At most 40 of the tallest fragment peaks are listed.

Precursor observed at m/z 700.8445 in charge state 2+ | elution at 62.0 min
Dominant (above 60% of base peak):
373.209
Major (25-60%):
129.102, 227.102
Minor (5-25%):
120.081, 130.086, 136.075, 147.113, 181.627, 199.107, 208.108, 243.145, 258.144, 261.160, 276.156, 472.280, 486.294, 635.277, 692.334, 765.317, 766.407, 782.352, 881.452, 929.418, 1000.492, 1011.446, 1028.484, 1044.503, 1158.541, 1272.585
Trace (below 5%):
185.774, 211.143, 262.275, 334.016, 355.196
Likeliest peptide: KNNYDFFVPEK
Match confidence: very high, 99%
Close rivals: nothing close
Mods: none | Formula: C66H93N15O19 | Calculated monoisotopic mass: 1399.6772 Da | Mass error: -2.0 ppm | Intensity explained: 87% | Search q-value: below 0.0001 | Measured neutral mass: 1399.674 Da
Ion assignments: {"y1 +K": 147.113, "y2 +E": 276.156, "y3 +P": 373.209, "y4 +V": 472.280, "y6 +FF": 766.407, "y7 +D": 881.452, "y8 +Y": 1044.503, "y9 +N": 1158.541, "y10 +N": 1272.585, "b2 +KN": 243.145, "b5 +NYD": 635.277, "b6 +F": 782.352, "b7 +F": 929.418, "b8 +V": 1028.484, "y1-H2O": 129.102, "y1-NH3": 130.086, "y2-H2O": 258.144, "y3-H2O": 355.196, "b6-NH3": 765.317, "b8-NH3": 1011.446, "a8": 1000.492, "parent-NH3++": 692.334, "PE-CO internal": 199.107, "PE internal": 227.102, "immonium F": 120.081, "immonium Y": 136.075}

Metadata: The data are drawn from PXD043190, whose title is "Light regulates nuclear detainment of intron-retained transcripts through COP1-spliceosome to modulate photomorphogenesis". The sample was taken from Arabidopsis thaliana. Conditions of this sample: genotype: DCS1 overexpression (YFP tag); treatment: immunoprecipitation bait DCS1 (YFP tag). The proteins underwent trypsin digestion. Recorded with HCD fragmentation (instrument: Orbitrap Fusion).